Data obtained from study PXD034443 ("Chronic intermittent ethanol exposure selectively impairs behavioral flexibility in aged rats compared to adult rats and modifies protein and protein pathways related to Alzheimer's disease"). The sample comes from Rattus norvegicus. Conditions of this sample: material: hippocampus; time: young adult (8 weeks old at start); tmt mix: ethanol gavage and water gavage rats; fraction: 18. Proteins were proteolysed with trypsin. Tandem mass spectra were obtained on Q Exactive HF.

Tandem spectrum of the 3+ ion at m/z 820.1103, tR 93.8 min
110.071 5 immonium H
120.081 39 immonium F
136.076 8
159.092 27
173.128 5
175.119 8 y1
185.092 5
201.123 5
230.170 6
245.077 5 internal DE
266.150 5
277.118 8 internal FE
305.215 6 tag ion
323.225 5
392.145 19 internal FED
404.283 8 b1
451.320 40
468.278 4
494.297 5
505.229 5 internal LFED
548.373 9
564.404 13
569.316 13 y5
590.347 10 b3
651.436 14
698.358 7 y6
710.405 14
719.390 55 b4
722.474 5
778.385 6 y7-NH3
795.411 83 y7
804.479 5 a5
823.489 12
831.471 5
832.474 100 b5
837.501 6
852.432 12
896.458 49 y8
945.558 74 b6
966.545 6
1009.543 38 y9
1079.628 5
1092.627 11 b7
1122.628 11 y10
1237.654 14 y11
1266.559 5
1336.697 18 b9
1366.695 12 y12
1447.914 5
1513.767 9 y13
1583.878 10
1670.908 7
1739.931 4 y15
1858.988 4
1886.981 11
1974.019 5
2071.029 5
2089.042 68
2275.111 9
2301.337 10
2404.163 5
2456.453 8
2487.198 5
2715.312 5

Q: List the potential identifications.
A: (+304.21)-VADELLFEDLLTPEGSHIR
Reliability: 99%

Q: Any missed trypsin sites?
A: It has none.

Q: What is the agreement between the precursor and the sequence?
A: Since the calculated m/z is 820.1098, the error works out to +0.6 ppm.

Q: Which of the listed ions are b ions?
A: b1, b3, b4, b5, b6, b7 and b9.